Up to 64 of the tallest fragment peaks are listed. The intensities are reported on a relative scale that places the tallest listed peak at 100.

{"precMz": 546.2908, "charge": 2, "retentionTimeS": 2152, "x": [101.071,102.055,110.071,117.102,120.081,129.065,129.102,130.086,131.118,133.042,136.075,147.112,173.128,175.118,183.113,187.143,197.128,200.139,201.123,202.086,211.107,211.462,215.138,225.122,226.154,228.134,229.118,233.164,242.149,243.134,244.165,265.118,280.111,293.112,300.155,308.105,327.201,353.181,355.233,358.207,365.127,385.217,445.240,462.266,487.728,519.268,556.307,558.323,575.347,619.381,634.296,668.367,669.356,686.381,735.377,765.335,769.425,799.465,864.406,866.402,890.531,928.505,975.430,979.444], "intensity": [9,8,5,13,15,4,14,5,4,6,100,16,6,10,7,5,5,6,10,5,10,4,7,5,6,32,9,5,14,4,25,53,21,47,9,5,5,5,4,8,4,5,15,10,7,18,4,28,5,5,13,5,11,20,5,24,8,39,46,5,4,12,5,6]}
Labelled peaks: 147.112 (y1), 244.165 (y2), 358.207 (y3), 445.240 (y4), 558.323 (y5), 686.381 (y6), 799.465 (y7), 928.505 (y8), 293.112 (b2), 129.102 (y1-18), 130.086 (y1-17), 226.154 (y2-18), 668.367 (y6-18), 669.356 (y6-17), 265.118 (a2), 173.128 (internal-LS-28), 183.113 (internal-LS-18), 201.123 (internal-LS), 215.138 (internal-EL-28), 225.122 (internal-EL-18), 242.149 (internal-LQ), 243.134 (internal-EL), 355.233 (internal-LQL), 101.071 (immonium Q), 102.055 (immonium E), 136.075 (immonium Y)
Plausible peptides:
1. YELQLSNPK, near certain
Modifications: none | Molecular formula: C49H78N12O16 | Calculated monoisotopic mass: 1090.5659 Da | Precursor mass error: +1.1 ppm | Backbone bonds with an ion: 8 of 8 | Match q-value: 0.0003 | Precursor neutral mass: 1090.567 Da

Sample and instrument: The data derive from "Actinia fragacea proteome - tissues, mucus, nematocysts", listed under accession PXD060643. The specimen is from Actinia fragacea. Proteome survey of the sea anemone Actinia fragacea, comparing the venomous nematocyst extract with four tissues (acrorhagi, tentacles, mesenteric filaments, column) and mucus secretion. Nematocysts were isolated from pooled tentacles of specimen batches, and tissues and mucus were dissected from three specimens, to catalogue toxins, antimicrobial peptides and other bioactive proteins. Sample conditions: material: nematocysts; extract: SDT buffer protein extract, trypsin digest. Digestion was done with trypsin. The peptides were measured on Q Exactive HF.